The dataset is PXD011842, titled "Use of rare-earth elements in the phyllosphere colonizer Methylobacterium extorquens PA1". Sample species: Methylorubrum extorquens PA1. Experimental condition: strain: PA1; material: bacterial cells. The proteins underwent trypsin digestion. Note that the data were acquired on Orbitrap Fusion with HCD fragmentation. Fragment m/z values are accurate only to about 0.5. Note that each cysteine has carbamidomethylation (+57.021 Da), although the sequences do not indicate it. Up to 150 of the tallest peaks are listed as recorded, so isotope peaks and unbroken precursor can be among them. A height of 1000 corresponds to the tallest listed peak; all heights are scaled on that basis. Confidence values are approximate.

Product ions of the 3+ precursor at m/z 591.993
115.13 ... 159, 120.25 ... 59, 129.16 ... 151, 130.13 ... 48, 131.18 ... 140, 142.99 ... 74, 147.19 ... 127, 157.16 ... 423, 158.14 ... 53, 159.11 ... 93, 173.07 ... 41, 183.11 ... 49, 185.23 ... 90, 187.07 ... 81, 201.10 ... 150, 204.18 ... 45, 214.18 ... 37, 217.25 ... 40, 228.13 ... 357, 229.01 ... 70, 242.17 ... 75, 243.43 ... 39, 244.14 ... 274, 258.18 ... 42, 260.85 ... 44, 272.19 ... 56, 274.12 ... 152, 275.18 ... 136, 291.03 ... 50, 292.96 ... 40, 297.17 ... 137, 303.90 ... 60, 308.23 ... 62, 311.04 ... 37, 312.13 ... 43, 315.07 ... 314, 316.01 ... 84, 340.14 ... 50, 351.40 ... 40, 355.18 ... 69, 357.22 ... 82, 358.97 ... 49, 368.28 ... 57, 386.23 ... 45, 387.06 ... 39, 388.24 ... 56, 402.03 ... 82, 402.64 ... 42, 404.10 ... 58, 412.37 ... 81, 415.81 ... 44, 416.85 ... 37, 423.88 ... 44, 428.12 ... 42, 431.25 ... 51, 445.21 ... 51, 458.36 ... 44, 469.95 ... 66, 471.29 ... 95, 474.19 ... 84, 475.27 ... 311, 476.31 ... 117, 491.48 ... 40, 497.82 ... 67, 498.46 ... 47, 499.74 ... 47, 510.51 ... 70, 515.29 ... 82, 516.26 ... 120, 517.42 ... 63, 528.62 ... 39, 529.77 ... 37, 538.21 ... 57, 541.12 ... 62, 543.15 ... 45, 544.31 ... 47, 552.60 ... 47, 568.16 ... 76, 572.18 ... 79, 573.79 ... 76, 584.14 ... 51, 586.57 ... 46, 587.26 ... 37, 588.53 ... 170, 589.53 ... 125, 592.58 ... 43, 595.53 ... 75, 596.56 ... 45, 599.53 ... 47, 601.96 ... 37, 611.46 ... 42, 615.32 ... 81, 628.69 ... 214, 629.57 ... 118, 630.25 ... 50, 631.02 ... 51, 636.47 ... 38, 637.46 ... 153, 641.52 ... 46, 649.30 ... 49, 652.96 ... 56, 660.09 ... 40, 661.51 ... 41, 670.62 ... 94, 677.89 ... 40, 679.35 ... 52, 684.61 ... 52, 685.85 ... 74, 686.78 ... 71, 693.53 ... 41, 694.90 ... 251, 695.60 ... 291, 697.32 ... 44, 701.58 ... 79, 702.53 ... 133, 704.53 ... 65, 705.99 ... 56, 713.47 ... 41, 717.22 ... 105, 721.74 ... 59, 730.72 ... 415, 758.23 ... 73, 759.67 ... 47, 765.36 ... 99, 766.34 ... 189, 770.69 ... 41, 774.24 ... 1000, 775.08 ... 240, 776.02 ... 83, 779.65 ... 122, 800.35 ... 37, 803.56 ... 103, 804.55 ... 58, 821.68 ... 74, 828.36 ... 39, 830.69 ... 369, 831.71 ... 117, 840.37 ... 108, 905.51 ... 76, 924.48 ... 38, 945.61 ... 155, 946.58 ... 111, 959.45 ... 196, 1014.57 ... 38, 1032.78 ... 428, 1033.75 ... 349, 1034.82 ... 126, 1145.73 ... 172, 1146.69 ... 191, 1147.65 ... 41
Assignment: (carb)-ALSADQLSDELISLKK
Probability: 85%
Chemical formula: C76H132N20O28; Monoisotopic mass: 1772.9520 Da; Intensity explained: 36%; Bonds covered: 13 of 15; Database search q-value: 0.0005; Species: Methylorubrum extorquens; Observed mass: 1772.957 Da; Order not shown by the fragments: D9-E10, L14-K15
Ion assignments: 115.13 b1, 129.16 y1-H2O, 147.19 y1, 228.13 b2, 297.17 b3-H2O, 315.07 b3, 386.23 b4, 388.24 y3, 475.27 y4, 476.31 y4 isotope, 588.53 y5, 637.46 y11 2+, 694.90 y12 2+, 701.58 y6, 730.72 y13 2+, 774.24 y14 2+, 830.69 y7 or y15 2+, 945.61 y8, 946.58 y8 isotope, 1032.78 y9, 1033.75 y9 isotope, 1145.73 y10